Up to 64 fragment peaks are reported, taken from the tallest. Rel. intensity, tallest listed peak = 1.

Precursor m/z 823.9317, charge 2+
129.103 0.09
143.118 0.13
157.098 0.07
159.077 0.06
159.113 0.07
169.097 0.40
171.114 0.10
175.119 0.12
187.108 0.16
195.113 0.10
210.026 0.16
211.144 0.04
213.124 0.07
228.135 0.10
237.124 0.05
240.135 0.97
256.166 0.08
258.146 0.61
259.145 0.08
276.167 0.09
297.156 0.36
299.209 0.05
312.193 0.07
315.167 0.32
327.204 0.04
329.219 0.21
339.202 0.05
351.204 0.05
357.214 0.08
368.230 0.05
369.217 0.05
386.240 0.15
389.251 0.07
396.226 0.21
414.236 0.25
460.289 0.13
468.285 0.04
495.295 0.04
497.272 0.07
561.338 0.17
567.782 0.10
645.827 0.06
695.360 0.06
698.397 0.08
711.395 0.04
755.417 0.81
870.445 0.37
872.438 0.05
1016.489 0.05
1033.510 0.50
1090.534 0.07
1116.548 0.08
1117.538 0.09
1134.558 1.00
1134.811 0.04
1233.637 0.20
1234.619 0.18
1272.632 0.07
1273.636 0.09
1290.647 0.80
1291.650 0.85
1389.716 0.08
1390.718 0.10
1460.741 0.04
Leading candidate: VSAVGVTYDGHTALTR (confidence 0.99)
PTMs: none
Matched intensity: 85%
Backbone bonds with an ion: 14 of 15
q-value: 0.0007
Measured neutral mass: 1645.849 Da
Peptide ends: one end was not made by the enzyme
Order not shown by the fragments: V1-S2
Fragment annotation:
175.12  y1+
276.17  y2+
389.25  y3+
460.29  y4+
561.34  y5+
698.40  y6+
755.42  y7+
870.45  y8+
1033.51  y9+
1134.56  y10+
567.78  y10++
1290.65  y12+
645.83  y12++
1389.72  y13+
695.36  y13++
1460.74  y14+
187.11  b2+
258.15  b3+
357.21  b4+
414.24  b5+
1016.49  y9-NH3+
1116.55  y10-H2O+
1117.54  y10-NH3+
1272.63  y12-H2O+
169.10  b2-H2O+
240.14  b3-H2O+
339.20  b4-H2O+
396.23  b5-H2O+
495.30  b6-H2O+
159.11  a2+
329.22  a4+
386.24  a5+
129.10  internal VG-CO
143.12  internal AV-CO
157.10  internal VG
159.08  internal SA
171.11  internal AV
228.14  internal AVG
256.17  internal VGV
315.17  internal SAVG
327.20  internal AVGV
1273.64  y12-H2O+ isotope
1291.65  y12+ isotope
1390.72  y13+ isotope

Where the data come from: Protease for the digest: trypsin. MS instrument: Q Exactive | fragmentation: HCD.